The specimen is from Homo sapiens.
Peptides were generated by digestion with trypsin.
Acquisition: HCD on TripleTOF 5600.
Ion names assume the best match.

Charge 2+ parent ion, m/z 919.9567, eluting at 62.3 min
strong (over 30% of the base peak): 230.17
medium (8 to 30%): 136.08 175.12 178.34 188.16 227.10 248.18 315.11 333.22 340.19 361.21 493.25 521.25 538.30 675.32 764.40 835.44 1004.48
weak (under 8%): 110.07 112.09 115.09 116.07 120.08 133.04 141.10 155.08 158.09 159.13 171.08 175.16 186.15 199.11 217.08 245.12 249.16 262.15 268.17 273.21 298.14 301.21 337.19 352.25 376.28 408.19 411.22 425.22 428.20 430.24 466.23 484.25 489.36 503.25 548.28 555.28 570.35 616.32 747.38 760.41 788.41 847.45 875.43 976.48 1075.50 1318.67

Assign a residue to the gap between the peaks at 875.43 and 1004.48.
Between the peaks lies a gap of 129.05, matching glutamate (E), for which the residue mass is 129.04.

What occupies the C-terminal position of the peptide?
Arginine (R).

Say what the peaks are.
y1 175.12
y2 262.15
y3 425.22
y4 538.30
y6 764.40
y7 835.44
y12 1318.67
b1 361.21
b2 521.25
b4 675.32
b5 788.41
b6 875.43
b7 1004.48
b8 1075.50
y1-NH3 158.09
y2-NH3 245.12
y3-NH3 408.19
y6-NH3 747.38
a1 333.22
a2 493.25
a5 760.41
a7 976.48
int(PGL) 268.17
int(EAP) 298.14
int(C(cam)PG) 315.11
int(PEL) 340.19
int(APEL) 411.22
int(C(cam)PGL) 428.20
int(PELY) 503.25
int(PGLSEA) 555.28
R-NH3 immonium 112.09
C(cam) immonium 133.04
Y immonium 136.08
cleaved tag 230.17

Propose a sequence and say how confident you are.
(tmt)-MC(cam)PGLSEAPELYSR (99%)

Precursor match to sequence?
Calc. m/z 919.9525, error +4.5 ppm.

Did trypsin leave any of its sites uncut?
There are none.

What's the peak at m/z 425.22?
m/z 425.22: y3, the last 3 residues (YSR), charge 1+.